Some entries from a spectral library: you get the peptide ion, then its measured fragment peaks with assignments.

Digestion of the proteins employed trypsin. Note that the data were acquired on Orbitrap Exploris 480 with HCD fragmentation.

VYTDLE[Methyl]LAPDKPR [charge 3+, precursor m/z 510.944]
110.071,0.18 | 116.071,0.16
120.081,0.12 | 129.102,0.15
130.086,0.06 | 136.076,1.00 imm Y
143.118,0.04 | 147.113,0.10
171.113,0.04 | 173.128,0.05
175.119,0.10 y1+ | 180.102,0.04
183.150,0.04 | 187.144,0.04
197.128,0.09 | 200.139,0.06
201.124,0.08 int DL-CO | 215.139,0.10
217.082,0.15 int TD | 229.119,0.04 int DL
229.155,0.09 int LE[Methyl]-CO | 235.144,0.48 a2+
237.123,0.07 | 251.150,0.04
257.150,0.11 int LE[Methyl] | 263.140,0.11 b2+
272.172,0.11 y2+ | 296.670,0.04
306.677,0.19 y5++ | 310.667,0.05
330.166,0.22 int TDL | 342.195,0.04 y6++
361.191,0.04 | 362.135,0.04 int YTD-H2O
372.176,0.09 int DLE[Methyl] | 380.145,0.08 int YTD
399.144,0.08 | 400.267,0.34 y3+
404.224,0.04 | 461.261,0.04 y8-H2O++
473.223,0.10 int TDLE[Methyl] | 484.266,0.04
515.293,0.09 y4+ | 519.251,0.09
526.809,0.05 y9++ | 574.258,0.04
586.308,0.04 | 595.320,0.04 y5-NH3+
608.289,0.04 | 612.346,0.83 y5+
632.337,0.05 | 634.846,0.08 y11++
673.328,0.06 | 674.409,0.04
683.383,0.57 y6+ | 757.379,0.07
761.440,0.04 | 786.410,0.06
796.467,0.47 y7+ | 844.476,0.04
908.480,0.04 | 939.526,0.26 y8+
1052.612,0.05 y9+ | 1167.629,0.06 y10+
How sure: probable

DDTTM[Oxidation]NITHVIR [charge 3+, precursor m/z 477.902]
110.071,0.68 imm H | 120.081,0.56
129.066,0.10 | 129.102,1.00
130.065,0.10 | 130.086,0.23
132.081,0.08 | 136.076,0.62
141.066,0.08 | 143.118,0.12
147.113,0.28 | 157.097,0.13
157.133,0.14 | 159.077,0.13
159.091,0.84 | 166.086,0.09
173.128,0.32 | 175.119,0.77 y1+
185.056,0.54 | 185.092,0.09
185.128,0.11 | 185.165,0.13
187.086,0.15 | 187.108,0.18
187.144,0.11 | 197.129,0.08
199.180,0.08 | 200.139,0.24
201.123,0.15 | 203.066,0.34 a2+
215.140,0.09 | 231.061,0.32 b2+
239.114,0.08 | 244.109,0.16
249.090,0.09 | 255.146,0.08
262.085,0.08 | 262.670,0.15 y4++
272.173,0.27 | 288.203,0.21 y2+
315.146,0.25 | 387.272,0.22 y3+
405.698,0.12 | 426.756,0.10 y7++
427.205,0.18 | 442.721,0.12
447.218,0.10 | 468.276,0.15 y8-CH4SO++
492.255,0.19 | 500.279,0.18 y8++
518.798,0.17 y9-CH4SO++ | 524.330,0.46 y4+
528.252,0.90 | 550.799,0.10 y9++
625.378,0.74 y5+ | 641.336,0.61
656.335,0.12 | 663.346,0.13
665.852,0.10 | 727.345,0.12
738.464,0.19 y6+ | 827.419,0.10
852.507,0.34 y7+ | 935.538,0.08 y8-CH4SO+
How sure: confident